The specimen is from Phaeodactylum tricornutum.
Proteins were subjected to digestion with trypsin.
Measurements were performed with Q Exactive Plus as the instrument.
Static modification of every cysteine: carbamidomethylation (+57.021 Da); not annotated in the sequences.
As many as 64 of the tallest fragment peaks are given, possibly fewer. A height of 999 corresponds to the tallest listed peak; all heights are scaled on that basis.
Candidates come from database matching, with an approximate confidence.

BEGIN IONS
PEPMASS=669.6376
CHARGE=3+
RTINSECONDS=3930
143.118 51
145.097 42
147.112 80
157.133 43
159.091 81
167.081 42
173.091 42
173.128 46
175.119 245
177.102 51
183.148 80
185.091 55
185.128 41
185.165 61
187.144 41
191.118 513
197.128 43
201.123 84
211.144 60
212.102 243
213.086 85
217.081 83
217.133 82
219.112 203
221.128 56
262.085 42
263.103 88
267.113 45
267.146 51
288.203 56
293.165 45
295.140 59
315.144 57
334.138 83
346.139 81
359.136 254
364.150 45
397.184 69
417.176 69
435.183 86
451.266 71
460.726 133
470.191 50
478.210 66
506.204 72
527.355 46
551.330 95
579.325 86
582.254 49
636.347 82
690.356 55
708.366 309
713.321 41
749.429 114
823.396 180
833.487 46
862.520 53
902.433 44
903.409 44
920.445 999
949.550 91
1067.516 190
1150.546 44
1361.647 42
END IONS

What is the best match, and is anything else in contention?
AFDTFPNM(ox)FPDEQYLR (confidence 0.99)

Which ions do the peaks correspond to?
175.119 y1, 185.091 internal-PD-CO, 191.118 a2, 212.102 internal-PN, 213.086 internal-PD, 217.081 internal-DT, 219.112 b2, 262.085 internal-NM(ox), 263.103 internal-FD, 288.203 y2, 334.138 b3, 346.139 internal-FDT-H2O, 359.136 internal-PNM(ox), 364.150 internal-FDT, 417.176 b4-H2O, 435.183 b4, 451.266 y3, 460.726 y7²⁺, 470.191 internal-PDEQ, 506.204 internal-FPNM(ox), 579.325 y4, 582.254 b5, 690.356 y5-H2O, 708.366 y5, 713.321 y11²⁺, 823.396 y6, 902.433 y7-H2O, 903.409 y7-NH3, 920.445 y7, 1067.516 y8, 1150.546 y9-CH4SO, 1361.647 y11-CH4SO

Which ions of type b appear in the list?
b2, b3, b4 and b5.

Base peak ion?
m/z 920.445 is due to y7, that is, the last 7 residues (PDEQYLR), charge 1+.

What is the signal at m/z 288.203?
At m/z 288.203: y2, corresponding to the last 2 residues (LR), charge 1+.

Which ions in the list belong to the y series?
y1, y2, y3, y4, y5, y6, y7, y8 and y11.